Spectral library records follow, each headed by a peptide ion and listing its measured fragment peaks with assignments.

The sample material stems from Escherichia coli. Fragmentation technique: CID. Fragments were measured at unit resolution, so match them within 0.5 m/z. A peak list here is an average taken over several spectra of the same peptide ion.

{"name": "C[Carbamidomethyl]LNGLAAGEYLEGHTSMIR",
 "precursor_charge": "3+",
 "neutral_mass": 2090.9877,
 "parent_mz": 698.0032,
 "msms": [[910.10, 999, "y17^2"], [768.00, 752, "y14^2"], [910.70, 545], [686.30, 524], [732.80, 318, "y13^2"], [853.00, 312, "y16^2"], [853.70, 235], [687.00, 212], [769.00, 205], [901.40, 180, "y17-NH3^2 or y17-H2O^2"], [732.20, 175], [602.10, 169], [854.00, 136], [824.50, 117, "y15^2"], [902.30, 116], [911.70, 104], [656.50, 101], [603.80, 90, "y10^2"], [687.80, 87], [972.10, 87], [758.80, 86], [930.40, 84, "y8"], [801.10, 81], [892.50, 78], [630.90, 74], [246.20, 72, "a2"], [759.40, 72], [685.30, 69], [683.40, 67], [679.40, 65], [682.50, 60], [688.80, 60], [818.60, 59], [855.30, 56], [574.80, 56], [612.60, 56], [789.00, 55], [677.80, 53], [802.20, 53], [668.40, 53, "y11^2"], [822.30, 53], [541.30, 52], [764.70, 51], [760.50, 51], [673.60, 51], [607.50, 48], [845.00, 48], [663.60, 48], [372.20, 48], [940.80, 47], [657.20, 47], [602.90, 46], [795.00, 46], [388.20, 46, "b3"], [605.30, 46], [669.30, 46], [723.90, 45], [894.10, 44], [558.50, 44], [629.40, 44, "b6"], [466.70, 43], [903.70, 42], [931.50, 41, "y8 M+1"], [684.10, 40]]}
Assignment confidence: near certain

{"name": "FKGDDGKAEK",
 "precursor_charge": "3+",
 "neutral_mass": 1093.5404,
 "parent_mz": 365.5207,
 "msms": [[266.80, 999, "y5^2"], [356.60, 469], [410.40, 469, "y8^2 or b8^2"], [347.20, 373, "y3"], [563.30, 336, "b5"], [355.60, 333], [324.20, 294, "y6^2"], [203.20, 271], [348.10, 173], [357.40, 145], [185.00, 140], [251.10, 135], [474.60, 129, "y9^2 or b9^2"], [353.90, 102], [344.70, 98], [448.40, 93, "b4"], [129.10, 89, "y1-H2O"], [483.80, 86], [343.10, 84], [560.40, 80], [465.80, 74], [334.90, 71], [564.40, 68, "b5 M+1"], [332.90, 64], [475.00, 61], [343.80, 61], [328.90, 60], [318.90, 59], [320.00, 56], [433.40, 53], [147.30, 53], [276.30, 52], [315.30, 47], [329.60, 46], [267.90, 46], [350.70, 45], [321.20, 45], [175.20, 43], [486.40, 43], [338.20, 42], [305.40, 42], [401.60, 41], [340.90, 40], [583.40, 40], [231.40, 40], [330.40, 39], [333.90, 39], [359.80, 39], [325.00, 36], [414.30, 36], [514.50, 35], [130.20, 34], [346.10, 34], [601.40, 34], [281.60, 34], [378.40, 34], [349.20, 33], [171.10, 33], [297.20, 31], [487.50, 31], [272.00, 30], [242.30, 30], [555.50, 29], [322.50, 29]]}
Assignment confidence: near certain

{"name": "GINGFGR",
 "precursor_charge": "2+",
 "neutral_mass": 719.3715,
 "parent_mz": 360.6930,
 "msms": [[550.20, 999, "y5"], [351.90, 524, "parent-H2O^2"], [436.20, 216, "y4"], [171.00, 149, "b2"], [143.20, 140, "a2"], [275.60, 130, "y5^2"], [551.40, 77], [285.10, 60, "b3"], [428.30, 59], [379.20, 54, "y3"], [419.20, 49, "y4-NH3"], [352.90, 43], [533.30, 42], [232.20, 34, "y2"], [468.80, 34], [342.10, 28, "b4"], [343.10, 22], [488.90, 22], [315.20, 21], [266.90, 19], [276.30, 19], [437.40, 18, "y4 M+1"], [446.30, 17], [497.30, 17], [337.60, 15], [247.10, 14], [459.70, 14], [460.50, 14], [388.30, 14], [244.20, 13], [419.80, 13], [326.70, 12], [354.10, 11], [328.00, 10], [305.80, 10]]}
Assignment confidence: very likely

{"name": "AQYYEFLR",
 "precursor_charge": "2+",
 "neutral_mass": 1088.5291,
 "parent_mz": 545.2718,
 "msms": [[890.30, 999, "y6"], [891.40, 451, "y6 M+1"], [527.90, 342], [727.30, 332, "y5"], [728.30, 124, "y5 M+1"], [536.80, 115], [200.10, 110, "b2"], [564.30, 106, "y4"], [435.30, 104, "y3"], [363.10, 94, "b3"], [892.50, 91], [183.10, 59, "b2-NH3"], [510.20, 54], [673.30, 45], [915.30, 44, "b7"], [655.20, 42, "b5"], [526.10, 40, "b4"], [523.20, 37], [518.80, 34], [528.80, 33], [506.40, 27], [565.30, 27, "y4 M+1"], [429.90, 26], [166.20, 25], [509.50, 24], [802.30, 23, "b6"], [288.30, 22, "y2"], [519.20, 22], [536.10, 21], [701.90, 21], [436.40, 20, "y3 M+1"], [916.20, 20, "b7 M+1"], [501.00, 20], [364.10, 20], [534.60, 20], [175.30, 20], [531.40, 20], [498.00, 16], [621.20, 16], [511.10, 14], [1001.70, 13], [533.70, 13], [201.20, 13], [318.00, 13], [524.10, 12], [643.40, 12], [462.30, 12], [446.00, 12], [520.80, 11], [656.10, 11, "b5 M+1"], [430.70, 11], [623.00, 11], [617.10, 11], [488.30, 11], [475.40, 10], [502.20, 10], [597.90, 10], [604.00, 10], [639.10, 10], [706.10, 10], [354.60, 10], [515.30, 10], [345.50, 10]]}
Assignment confidence: near certain

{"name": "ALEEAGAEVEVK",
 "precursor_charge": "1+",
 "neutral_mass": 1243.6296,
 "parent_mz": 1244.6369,
 "msms": [[999.30, 999, "b10"], [870.30, 880, "b9"], [802.40, 710, "y8"], [771.20, 648, "b8"], [1226.50, 624, "parent-H2O"], [931.40, 564, "y9"], [1098.40, 516, "b11"], [852.30, 495, "b9-H2O"], [981.40, 436, "b10-H2O"], [731.30, 431, "y7"], [753.30, 389, "b8-H2O"], [474.30, 365, "y4"], [440.10, 293], [642.30, 292, "b7"], [1060.40, 270, "y10"], [603.30, 268, "y5"], [1000.40, 263, "b10 M+1"], [1080.40, 259, "b11-H2O"], [539.20, 255], [1227.60, 231], [741.30, 228], [624.20, 227, "b7-H2O"], [668.20, 226], [913.50, 200], [969.40, 194], [557.20, 191], [799.30, 183], [871.30, 179, "b9 M+1"], [511.10, 163], [674.40, 158, "y6"], [569.20, 153], [825.20, 153], [1099.40, 153, "b11 M+1"], [585.30, 150], [900.30, 146], [928.40, 145], [781.20, 141], [803.40, 140, "y8 M+1"], [932.40, 140, "y9 M+1"], [772.30, 139, "b8 M+1"], [723.40, 138], [656.30, 135, "y6-H2O"], [739.30, 135], [625.30, 135], [682.30, 134], [1042.50, 134, "y10-H2O"], [757.20, 134], [686.30, 130], [610.20, 127], [696.20, 125], [571.20, 121, "b6"], [1027.30, 121], [754.30, 120, "b8-H2O M+1"], [853.30, 117, "b9-H2O M+1"], [886.30, 117], [982.40, 116, "b10-H2O M+1"], [985.40, 110], [1209.50, 110], [553.20, 108, "b6-H2O"], [742.30, 107], [732.40, 106, "y7 M+1"], [914.40, 106], [468.20, 106], [726.30, 105]]}
Assignment confidence: near certain

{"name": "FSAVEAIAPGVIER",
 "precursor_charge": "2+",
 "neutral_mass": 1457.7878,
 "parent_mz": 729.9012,
 "msms": [[670.30, 999, "y6"], [789.20, 391, "b8"], [671.30, 276, "y6 M+1"], [854.50, 249, "y8"], [718.20, 188, "b7"], [700.10, 185, "b7-H2O"], [925.40, 135, "y9 or b10-H2O"], [1054.50, 123, "y10"], [605.20, 115, "b6"], [790.20, 108, "b8 M+1"], [771.20, 107, "b8-H2O"], [855.40, 91, "y8 M+1"], [701.20, 82, "b7-H2O M+1"], [417.20, 75, "y3"], [1055.50, 71, "y10 M+1"], [690.10, 70], [1042.40, 60, "b11"], [676.20, 59], [926.50, 58], [624.00, 57], [711.70, 44], [691.10, 41], [772.30, 39, "b8-H2O M+1"], [587.20, 39, "b6-H2O"], [553.10, 38], [516.20, 37], [573.30, 35, "y5"], [741.30, 35, "y7"], [672.20, 30], [703.70, 30], [761.30, 29, "a8"], [642.30, 28], [405.20, 27, "b4"], [534.00, 27, "b5"], [673.30, 27], [606.30, 27, "b6 M+1"], [571.20, 26], [440.10, 25], [695.20, 25], [694.50, 24], [719.20, 23, "b7 M+1"], [1155.30, 22], [1043.50, 20, "b11 M+1"], [506.20, 19], [720.70, 19], [698.80, 19], [619.10, 19], [687.70, 18], [589.10, 17], [1153.70, 17], [712.50, 17], [588.10, 16, "b6-H2O M+1"], [674.20, 16], [517.20, 16], [377.20, 15], [418.10, 15, "y3 M+1"], [742.50, 15], [577.20, 14], [625.20, 14], [886.30, 13], [1156.30, 13], [780.30, 13], [554.10, 13], [660.20, 13]]}
Assignment confidence: near certain